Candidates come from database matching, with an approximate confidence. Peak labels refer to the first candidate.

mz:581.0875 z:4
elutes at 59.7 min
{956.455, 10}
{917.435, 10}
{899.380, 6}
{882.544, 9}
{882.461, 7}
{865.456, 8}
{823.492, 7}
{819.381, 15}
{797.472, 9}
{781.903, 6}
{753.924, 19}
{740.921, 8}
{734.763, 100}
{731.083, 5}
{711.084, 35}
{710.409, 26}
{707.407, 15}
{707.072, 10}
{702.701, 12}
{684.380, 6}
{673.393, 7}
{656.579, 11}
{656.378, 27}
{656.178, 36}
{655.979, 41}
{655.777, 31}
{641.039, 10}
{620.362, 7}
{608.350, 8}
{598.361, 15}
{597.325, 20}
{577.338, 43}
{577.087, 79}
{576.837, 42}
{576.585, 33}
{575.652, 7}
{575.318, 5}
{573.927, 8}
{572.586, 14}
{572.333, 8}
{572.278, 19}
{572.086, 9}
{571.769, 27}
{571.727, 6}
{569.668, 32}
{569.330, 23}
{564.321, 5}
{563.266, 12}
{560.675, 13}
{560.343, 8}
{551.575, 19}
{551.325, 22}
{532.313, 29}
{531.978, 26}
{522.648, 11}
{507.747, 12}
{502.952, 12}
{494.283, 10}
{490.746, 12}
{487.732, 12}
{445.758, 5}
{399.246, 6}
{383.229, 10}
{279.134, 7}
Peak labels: {"b6+": 598.361, "b8++ +AK": 399.246, "b13++": 684.380, "b14++ +I": 740.921, "b14+++": 494.283, "b15+++ +I": 531.978, "b16+++ +I": 569.668, "b18+++ +DV": 641.039, "b19+++ +P": 673.393, "b20+++ +L": 711.084, "b21+++ +A": 734.763, "y4-H2O+": 383.229, "y6-H2O+": 597.325, "y7-H2O+": 710.409, "y8-H2O+": 823.492, "y14-H2O++": 753.924, "precursor-H2O++++": 576.585, "precursor-NH3++++": 576.837, "b15+++ M+1": 532.313, "precursor-NH3++++ M+1": 577.087, "precursor-NH3++++ M+2": 577.338}
Likeliest peptide: IAVKGEAKPTDKEIIIDVPLAT (fairly high, 90%)
Monoisotopic mass: 2320.3254 Da
Mass error: -1.9 ppm
Matched intensity: 50%
Bond coverage: 10 of 21
Source protein: Photosystem I reaction center subunit III, chloroplastic (PSAF, P12356)
Location: 172-193
Measured neutral mass: 2320.321 Da
Specificity: one end was not made by the enzyme

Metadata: Sample from Chlamydomonas reinhardtii. Co-fractionation and crosslinking mass spectrometry to discover conserved protein complexes in Chlamydomonas reinhardtii. A native cell extract was separated by size exclusion chromatography. Each fraction was crosslinked with DSSO and digested with trypsin or chymotrypsin, and each digest was run twice. Native lysate fractionated on BioSep SEC-s-4000; fractions crosslinked with 0.5 mM DSSO for 1 h, ultrafiltered, reduced/alkylated, digested with trypsin or chymotrypsin, C18 desalted; Orbitrap Fusion Lumos, 135 min data-dependent MS2 (CID) and MS3 (HCD) crosslink method. The digestion used chymotrypsin. Which instrument and fragmentation? Orbitrap Fusion Lumos and CID.